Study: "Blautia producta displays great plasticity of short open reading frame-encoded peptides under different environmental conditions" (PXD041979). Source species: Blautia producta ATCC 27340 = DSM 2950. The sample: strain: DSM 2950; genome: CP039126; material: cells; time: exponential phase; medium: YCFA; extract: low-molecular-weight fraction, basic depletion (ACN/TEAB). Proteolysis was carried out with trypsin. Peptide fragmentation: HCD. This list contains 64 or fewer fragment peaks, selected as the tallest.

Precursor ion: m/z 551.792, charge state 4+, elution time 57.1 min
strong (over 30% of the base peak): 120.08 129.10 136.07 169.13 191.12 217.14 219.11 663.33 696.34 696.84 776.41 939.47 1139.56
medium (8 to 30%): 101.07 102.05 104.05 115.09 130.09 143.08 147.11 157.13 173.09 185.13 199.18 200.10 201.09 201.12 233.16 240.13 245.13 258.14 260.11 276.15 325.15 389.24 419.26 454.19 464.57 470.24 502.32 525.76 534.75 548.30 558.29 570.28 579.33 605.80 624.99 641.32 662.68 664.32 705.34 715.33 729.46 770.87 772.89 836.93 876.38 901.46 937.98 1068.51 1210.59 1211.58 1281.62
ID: AFIAEKEEENADKNIIIEK
Match confidence: almost certain, 99%
Formula: C97H158N24O34
Cleavages seen: 10 of 18
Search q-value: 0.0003
Protein: Rpn family recombination-promoting nuclease/putative transposase (GXM18_09065, A0ABX6J6D6)
Location: 273-291
Protein's organism: Blautia producta
Observed mass: 2203.139 Da
Stretches of unproven order: A1-F2, N10-I15
Ion assignments:
m/z 102.05: imm. E
m/z 120.08: imm. F
m/z 129.10: y1-18
m/z 130.09: y1-17
m/z 147.11: y1
m/z 191.12: a2
m/z 219.11: b2
m/z 258.14: y2-18
m/z 276.15: y2
m/z 389.24: y3
m/z 502.32: y4
m/z 558.29: y14^3
m/z 579.33: y10^2
m/z 624.99: y16^3
m/z 662.68: y17^3
m/z 772.89: y13^2
m/z 836.93: y14^2
m/z 901.46: y15^2
Further peaks fit a co-eluting peptide: LMQAAAEYLDESGKK (3+, m/z 551.94): b2 245.13, y4 419.26, y5 548.30, y6 663.33, b7 715.33, y7 776.41, y8 939.47, y9 1068.51, y10 1139.56, y11 1210.59, y12 1281.62